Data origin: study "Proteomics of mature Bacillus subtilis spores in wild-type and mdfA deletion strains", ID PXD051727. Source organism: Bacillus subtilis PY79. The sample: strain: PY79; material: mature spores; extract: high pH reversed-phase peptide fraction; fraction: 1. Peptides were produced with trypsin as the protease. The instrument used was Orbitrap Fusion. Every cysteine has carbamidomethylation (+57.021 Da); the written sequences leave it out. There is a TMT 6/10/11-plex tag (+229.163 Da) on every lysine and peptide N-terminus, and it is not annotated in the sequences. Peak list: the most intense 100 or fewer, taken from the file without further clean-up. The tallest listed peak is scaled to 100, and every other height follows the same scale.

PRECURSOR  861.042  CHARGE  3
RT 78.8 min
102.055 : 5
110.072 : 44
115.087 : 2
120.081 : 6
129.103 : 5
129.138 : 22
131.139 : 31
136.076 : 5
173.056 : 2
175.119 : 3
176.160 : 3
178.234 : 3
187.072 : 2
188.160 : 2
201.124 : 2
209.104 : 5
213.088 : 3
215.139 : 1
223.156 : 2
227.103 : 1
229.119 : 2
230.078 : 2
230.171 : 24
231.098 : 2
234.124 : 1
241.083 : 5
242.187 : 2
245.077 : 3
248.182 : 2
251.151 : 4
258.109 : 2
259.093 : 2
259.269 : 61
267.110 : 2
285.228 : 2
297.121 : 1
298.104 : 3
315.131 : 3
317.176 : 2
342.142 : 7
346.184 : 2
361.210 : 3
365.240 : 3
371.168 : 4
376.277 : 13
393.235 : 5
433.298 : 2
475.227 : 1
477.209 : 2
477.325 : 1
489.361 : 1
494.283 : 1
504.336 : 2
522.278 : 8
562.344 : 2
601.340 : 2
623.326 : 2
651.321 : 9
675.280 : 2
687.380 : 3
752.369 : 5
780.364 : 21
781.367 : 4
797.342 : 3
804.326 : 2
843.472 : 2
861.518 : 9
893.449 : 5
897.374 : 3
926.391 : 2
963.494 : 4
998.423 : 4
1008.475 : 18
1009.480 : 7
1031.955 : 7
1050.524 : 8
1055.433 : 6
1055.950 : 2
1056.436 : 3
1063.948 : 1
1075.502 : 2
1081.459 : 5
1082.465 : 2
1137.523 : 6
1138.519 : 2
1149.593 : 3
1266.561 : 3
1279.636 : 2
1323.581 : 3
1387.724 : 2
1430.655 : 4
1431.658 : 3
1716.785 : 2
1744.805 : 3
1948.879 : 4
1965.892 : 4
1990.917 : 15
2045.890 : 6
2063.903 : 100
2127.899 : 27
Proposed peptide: YEEELDEEGIM(+15.99)TTFGDLHAD plus a sodium ion in place of a proton (+21.982 Da), site not determined (90%)
Protein: Uncharacterized protein YteA (yteA, P42408) | Protein positions: 220-239 | Species: Bacillus subtilis | Precursor neutral mass: 2580.104 Da
What each peak is: 342.142 y3, 897.374 y8, 998.423 y9, 393.235 b1, 522.278 b2, 651.321 b3, 780.364 b4, 893.449 b5, 1008.475 b6, 1137.523 b7, 1266.561 b8, 1323.581 b9, 187.072 y2-H2O, 1081.459 y10-CH4SO, 365.240 a1, 494.283 a2, 623.326 a3, 752.369 a4, 102.055 immonium E, 110.072 immonium H, 120.081 immonium F, 136.076 immonium Y, 230.171 cleaved tag, 129.138 reporter, 131.139 reporter, 781.367 b4 M+1, 1009.480 b6 M+1, 1082.465 y10-CH4SO M+1, 1138.519 b7 M+1